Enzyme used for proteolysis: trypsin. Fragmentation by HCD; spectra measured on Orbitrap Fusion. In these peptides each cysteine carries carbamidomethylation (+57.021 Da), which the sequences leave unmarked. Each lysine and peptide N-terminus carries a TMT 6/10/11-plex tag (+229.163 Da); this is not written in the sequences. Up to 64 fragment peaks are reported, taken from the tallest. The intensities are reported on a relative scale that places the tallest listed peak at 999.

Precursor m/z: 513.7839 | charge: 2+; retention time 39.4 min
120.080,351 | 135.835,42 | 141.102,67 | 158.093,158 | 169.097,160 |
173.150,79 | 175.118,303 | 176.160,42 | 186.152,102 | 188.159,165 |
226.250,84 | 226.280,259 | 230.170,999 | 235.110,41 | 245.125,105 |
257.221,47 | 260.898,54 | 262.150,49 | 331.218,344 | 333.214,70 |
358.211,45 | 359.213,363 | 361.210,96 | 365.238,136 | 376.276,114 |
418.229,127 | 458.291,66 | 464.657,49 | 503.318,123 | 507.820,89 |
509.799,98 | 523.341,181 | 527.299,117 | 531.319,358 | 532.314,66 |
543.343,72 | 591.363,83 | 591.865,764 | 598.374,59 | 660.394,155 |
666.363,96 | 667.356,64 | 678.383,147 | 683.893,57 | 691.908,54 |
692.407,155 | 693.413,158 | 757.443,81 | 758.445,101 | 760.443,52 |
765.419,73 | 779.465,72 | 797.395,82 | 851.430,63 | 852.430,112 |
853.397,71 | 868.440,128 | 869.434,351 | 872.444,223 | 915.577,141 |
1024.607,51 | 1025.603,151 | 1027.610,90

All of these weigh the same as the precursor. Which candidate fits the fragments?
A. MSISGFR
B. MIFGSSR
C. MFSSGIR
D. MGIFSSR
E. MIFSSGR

MGIFSSR, choice D.

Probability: 98%
What each peak is: {"120.080": "immonium F", "158.093": "y_1-NH3+", "175.118": "y_1+", "230.170": "whole tag", "245.125": "y_2-NH3+", "262.150": "y_2+", "333.214": "a_1+", "361.210": "b_1+", "418.229": "b_2+", "503.318": "a_3+", "531.319": "b_3+", "666.363": "y_6+", "678.383": "b_4+", "765.419": "b_5+"}